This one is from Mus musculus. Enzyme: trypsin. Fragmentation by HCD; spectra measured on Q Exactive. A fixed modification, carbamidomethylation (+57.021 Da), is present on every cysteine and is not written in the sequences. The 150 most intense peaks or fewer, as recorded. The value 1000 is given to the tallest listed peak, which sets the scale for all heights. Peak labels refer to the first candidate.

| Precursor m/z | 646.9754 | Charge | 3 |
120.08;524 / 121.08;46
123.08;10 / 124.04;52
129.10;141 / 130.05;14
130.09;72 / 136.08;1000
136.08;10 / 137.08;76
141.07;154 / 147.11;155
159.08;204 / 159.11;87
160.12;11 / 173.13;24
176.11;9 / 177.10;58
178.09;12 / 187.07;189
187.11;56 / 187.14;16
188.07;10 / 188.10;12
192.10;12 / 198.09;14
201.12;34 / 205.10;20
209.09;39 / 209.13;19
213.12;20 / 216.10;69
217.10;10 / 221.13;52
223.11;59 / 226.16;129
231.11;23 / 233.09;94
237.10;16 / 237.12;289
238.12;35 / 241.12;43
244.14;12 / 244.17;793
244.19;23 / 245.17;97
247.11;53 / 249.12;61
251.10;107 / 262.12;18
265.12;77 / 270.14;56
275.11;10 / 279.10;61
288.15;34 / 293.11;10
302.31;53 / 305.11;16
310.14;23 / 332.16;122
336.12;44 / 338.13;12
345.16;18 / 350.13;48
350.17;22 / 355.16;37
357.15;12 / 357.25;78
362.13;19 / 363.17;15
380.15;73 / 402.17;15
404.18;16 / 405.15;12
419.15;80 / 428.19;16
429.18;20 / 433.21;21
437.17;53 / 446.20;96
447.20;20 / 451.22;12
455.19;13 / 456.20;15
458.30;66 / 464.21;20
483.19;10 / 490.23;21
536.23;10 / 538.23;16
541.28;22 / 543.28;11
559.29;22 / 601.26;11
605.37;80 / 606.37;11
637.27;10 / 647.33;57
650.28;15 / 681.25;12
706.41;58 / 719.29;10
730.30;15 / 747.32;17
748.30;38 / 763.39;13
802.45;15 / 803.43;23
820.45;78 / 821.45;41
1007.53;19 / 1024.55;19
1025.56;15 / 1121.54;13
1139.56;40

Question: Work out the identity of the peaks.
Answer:
- 147.11: y1
- 244.17: y2
- 357.25: y3
- 458.30: y4
- 605.37: y5
- 706.41: y6
- 820.45: y7
- 1024.55: y9
- 1139.56: y10
- 187.07: b2
- 350.13: b3
- 437.17: b4
- 536.23: b5
- 637.27: b6
- 129.10: y1-H2O
- 130.09: y1-NH3
- 226.16: y2-H2O
- 802.45: y7-H2O
- 803.43: y7-NH3
- 1007.53: y9-NH3
- 419.15: b4-H2O
- 159.08: a2
- 159.11: int. SV-CO
- 173.13: int. VT-CO
- 177.10: int. GF-CO
- 187.11: int. SV
- 188.10: int. NT-CO
- 198.09: int. NT-H2O
- 201.12: int. VT
- 205.10: int. GF
- 216.10: int. NT
- 221.13: int. TF-CO
- 223.11: int. YS-CO
- 231.11: int. TF-H2O
- 233.09: int. YS-H2O
- 237.12: int. TY-CO
- 247.11: int. TY-H2O
- 249.12: int. TF
- 251.10: int. YS
- 262.12: int. FN
- 265.12: int. TY
- 270.14: int. SVT-H2O
- 279.10: int. YD
- 288.15: int. SVT
- 293.11: int. EY
- 332.16: int. YSV-H2O
- 336.12: int. YDG
- 345.16: int. FNT-H2O
- 350.17: int. YSV
- 362.13: int. EYS-H2O
- 363.17: int. FNT
- 380.15: int. EYS
- 451.22: int. YSVT
- 483.19: int. YDGF
- 120.08: Imm-F
- 136.08: Imm-Y
- 121.08: Imm-F isotope
- 137.08: Imm-Y isotope
- 160.12: int. SV-CO isotope
- 188.07: b2 isotope
- 217.10: int. NT isotope
- 238.12: int. TY-CO isotope
- 245.17: y2 isotope
- 606.37: y5 isotope
- 821.45: y7 isotope

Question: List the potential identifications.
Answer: GEYSVTYDGFNTFTIPK
Reliability: very strong

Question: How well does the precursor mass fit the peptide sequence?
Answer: Compared with the calculated m/z (646.9755), the error amounts to -0.2 ppm.

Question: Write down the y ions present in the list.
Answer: y1, y2, y3, y4, y5, y6, y7, y9 and y10.

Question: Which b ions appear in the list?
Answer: b2, b3, b4, b5 and b6.

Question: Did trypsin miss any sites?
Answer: No missed sites.